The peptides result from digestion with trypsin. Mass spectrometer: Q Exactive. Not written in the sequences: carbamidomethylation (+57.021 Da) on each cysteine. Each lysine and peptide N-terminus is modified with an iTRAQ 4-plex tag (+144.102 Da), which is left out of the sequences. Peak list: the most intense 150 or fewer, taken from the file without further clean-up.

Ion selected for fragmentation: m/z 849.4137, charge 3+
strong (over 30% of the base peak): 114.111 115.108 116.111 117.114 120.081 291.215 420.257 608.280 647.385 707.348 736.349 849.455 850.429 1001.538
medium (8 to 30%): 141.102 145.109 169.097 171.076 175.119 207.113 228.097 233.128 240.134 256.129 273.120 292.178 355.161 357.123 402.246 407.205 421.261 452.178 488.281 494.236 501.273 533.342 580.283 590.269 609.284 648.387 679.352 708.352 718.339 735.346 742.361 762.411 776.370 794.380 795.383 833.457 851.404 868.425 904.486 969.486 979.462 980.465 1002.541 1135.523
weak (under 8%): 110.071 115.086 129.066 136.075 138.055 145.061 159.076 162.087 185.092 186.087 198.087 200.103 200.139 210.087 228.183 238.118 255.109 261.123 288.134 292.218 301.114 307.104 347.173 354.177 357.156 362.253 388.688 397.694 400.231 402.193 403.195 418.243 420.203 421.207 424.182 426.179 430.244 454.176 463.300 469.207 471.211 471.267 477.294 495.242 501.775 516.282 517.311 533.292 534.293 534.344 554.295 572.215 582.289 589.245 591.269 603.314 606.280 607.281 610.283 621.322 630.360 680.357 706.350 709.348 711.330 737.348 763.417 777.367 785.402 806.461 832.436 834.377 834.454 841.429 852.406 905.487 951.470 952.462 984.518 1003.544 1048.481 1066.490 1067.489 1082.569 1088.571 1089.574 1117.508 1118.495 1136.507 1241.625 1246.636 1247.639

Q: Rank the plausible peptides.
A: FDSNVSGQSSFGTSPAADNIEK
Probability correct: 99%

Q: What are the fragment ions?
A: 114.111 reporter ion, 115.108 reporter ion, 116.111 reporter ion, 117.114 reporter ion, 120.081 imm. F, 141.102 int PA-28, 145.061 int SG, 145.109 tag ion, 159.076 int GT, 169.097 int PA, 185.092 int SP, 186.087 int GQ, 238.118 int SPA-18, 240.134 int PAA, 255.109 int SGQ-18, 256.129 int SPA, 273.120 int SGQ, 291.215 y1, 292.178 b1, 292.218 y1 iso1, 301.114 int ADN, 355.161 int PAAD, 402.246 y2-18, 407.205 b2, 420.257 y2, 421.261 y2 iso1, 469.207 int PAADN, 494.236 b3, 495.242 b3 iso1, 501.273 y8^2, 501.775 y8^2 iso1, 533.342 y3, 534.344 y3 iso1, 580.283 a4, 582.289 int PAADNI, 590.269 b4-18, 591.269 b4-18 iso1, 608.280 b4, 609.284 b4 iso1, 610.283 b4 iso2, 630.360 y4-17, 647.385 y4, 648.387 y4 iso1, 679.352 a5, 680.357 a5 iso1, 707.348 b5, 708.352 b5 iso1, 762.411 y5, 763.417 y5 iso1, 776.370 b6-18, 777.367 b6-18 iso1, 794.380 b6, 795.383 b6 iso1, 833.457 y6, 834.377 b7-17, 834.454 y6 iso1, 851.404 b7, 852.406 b7 iso1, 868.425 y16-17^2, 904.486 y7, 905.487 y7 iso1, 951.470 a8, 979.462 b8, 980.465 b8 iso1, 984.518 y8-17, 1001.538 y8, 1002.541 y8 iso1, 1003.544 y8 iso2, 1048.481 b9-18, 1066.490 b9, 1067.489 b9 iso1, 1088.571 y9, 1089.574 y9 iso1, 1135.523 b10-18, 1136.507 b10-17, 1246.636 y11, 1247.639 y11 iso1

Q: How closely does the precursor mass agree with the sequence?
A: The theoretical value, m/z 849.4131, yields a relative error of +0.7 ppm.

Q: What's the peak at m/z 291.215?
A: Ion: y1. m/z: 291.215. Corresponds to the last residue (K), charge 1+.